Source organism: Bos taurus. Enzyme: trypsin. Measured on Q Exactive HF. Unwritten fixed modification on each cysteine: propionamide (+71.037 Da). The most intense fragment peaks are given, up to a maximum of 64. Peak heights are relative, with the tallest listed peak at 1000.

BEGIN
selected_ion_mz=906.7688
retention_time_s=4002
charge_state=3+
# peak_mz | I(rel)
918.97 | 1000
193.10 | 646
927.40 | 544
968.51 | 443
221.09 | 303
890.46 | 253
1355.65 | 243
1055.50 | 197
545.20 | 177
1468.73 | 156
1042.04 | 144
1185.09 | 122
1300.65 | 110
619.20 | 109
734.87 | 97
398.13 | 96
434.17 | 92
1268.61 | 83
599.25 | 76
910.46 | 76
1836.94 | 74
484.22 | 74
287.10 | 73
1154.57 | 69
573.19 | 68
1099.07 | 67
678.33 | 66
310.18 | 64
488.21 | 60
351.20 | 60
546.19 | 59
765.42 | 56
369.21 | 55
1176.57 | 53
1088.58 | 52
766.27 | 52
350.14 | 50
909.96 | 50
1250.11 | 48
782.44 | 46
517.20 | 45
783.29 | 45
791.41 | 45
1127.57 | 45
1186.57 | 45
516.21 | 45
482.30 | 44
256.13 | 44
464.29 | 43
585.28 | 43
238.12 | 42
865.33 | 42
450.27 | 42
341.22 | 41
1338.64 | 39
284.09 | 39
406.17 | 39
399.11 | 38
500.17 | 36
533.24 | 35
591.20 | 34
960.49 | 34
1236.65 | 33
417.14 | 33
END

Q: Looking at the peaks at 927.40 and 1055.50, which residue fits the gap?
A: Observed difference: 128.10. Matching residue: lysine (K). Residue mass: 128.09.

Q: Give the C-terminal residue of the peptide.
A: Residue: lysine (K).

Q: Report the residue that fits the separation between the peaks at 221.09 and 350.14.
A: Subtraction gives 129.05, which matches the residue mass of glutamate (E) (129.04).

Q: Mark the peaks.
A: 310.18 [y2 +YK] | 484.22 [y3 +C] | 927.40 [y7] | 1055.50 [y8 +K] | 1154.57 [y9 +V] | 1268.61 [y10 +N] | 1355.65 [y11 +S] | 678.33 [y11²⁺] | 1468.73 [y12 +I] | 734.87 [y12²⁺] | 791.41 [y13²⁺ +I] | 890.46 [y15²⁺ +PT] | 1836.94 [y16 +G] | 918.97 [y16²⁺] | 968.51 [y17²⁺ +V] | 1042.04 [y18²⁺ +F] | 1099.07 [y19²⁺ +N] | 1127.57 [y20²⁺ +G] | 1185.09 [y21²⁺ +N(+0.98)] | 221.09 [b2 +GY] | 350.14 [b3 +E] | 783.29 [b7] | 909.96 [y16-H2O²⁺] | 910.46 [y16-NH3²⁺] | 1176.57 [y21-NH3²⁺] | 619.20 [b6-NH3] | 766.27 [b7-NH3] | 865.33 [b8-NH3] | 193.10 [a2] | 238.12 [int(GPT-H2O)] | 256.13 [int(GPT)] | 287.10 [int(N(+0.98)GN)] | 369.21 [int(GPTI)] | 434.17 [int(N(+0.98)GNF)]

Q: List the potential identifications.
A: GYEN(+0.98)GNFVGPTIISNVKPNMTCYK (99%)